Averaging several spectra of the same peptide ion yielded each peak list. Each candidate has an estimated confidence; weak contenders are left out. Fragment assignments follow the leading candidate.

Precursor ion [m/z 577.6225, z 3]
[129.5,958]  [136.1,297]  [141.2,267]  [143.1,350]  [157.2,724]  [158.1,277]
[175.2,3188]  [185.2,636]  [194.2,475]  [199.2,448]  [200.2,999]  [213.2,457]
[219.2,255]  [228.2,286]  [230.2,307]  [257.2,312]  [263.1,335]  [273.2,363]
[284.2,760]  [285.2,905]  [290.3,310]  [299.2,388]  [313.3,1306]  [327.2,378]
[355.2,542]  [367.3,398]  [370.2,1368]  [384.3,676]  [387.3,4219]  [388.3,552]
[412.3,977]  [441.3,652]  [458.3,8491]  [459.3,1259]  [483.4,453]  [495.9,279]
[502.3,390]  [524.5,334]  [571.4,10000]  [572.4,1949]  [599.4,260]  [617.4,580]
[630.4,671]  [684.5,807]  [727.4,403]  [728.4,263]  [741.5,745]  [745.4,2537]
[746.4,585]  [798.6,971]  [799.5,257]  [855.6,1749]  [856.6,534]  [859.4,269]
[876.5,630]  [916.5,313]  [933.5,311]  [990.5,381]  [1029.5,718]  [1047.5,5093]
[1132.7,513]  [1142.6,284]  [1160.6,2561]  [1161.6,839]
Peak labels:
175.2	y1
290.3	y2
387.3	y3
194.2	y3²⁺
458.3	y4
571.4	y5
684.5	y6
741.5	y7
798.6	y8
855.6	y9
412.3	b4
483.4	b5
630.4	b6
745.4	b7
876.5	b8
933.5	b9
990.5	b10
495.9	b10²⁺
1047.5	b11
524.5	b11²⁺
1160.6	b12
157.2	y1-H2O
273.2	y2-NH3
370.2	y3-NH3
441.3	y4-NH3
727.4	b7-H2O
859.4	b8-NH3
916.5	b9-NH3
1029.5	b11-H2O
1142.6	b12-H2O
384.3	a4
388.3	y3 M+1
459.3	y4 M+1
572.4	y5 M+1
746.4	b7 M+1
799.5	y8 M+1
856.6	y9 M+1
1161.6	b12 M+1
Peptide: KPADAFDMGGGLIAPDR
Confidence: 0.99
Chemical formula: C75H119N21O24S
Monoisotopic mass: 1729.8458 Da
Intensity explained: 82%
Bond coverage: 13 of 16
Residues whose order the peaks leave open: K1-D4

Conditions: The sample originates from Zea mays. Fragmentation used: HCD. Fragment tolerance: 0.5 m/z.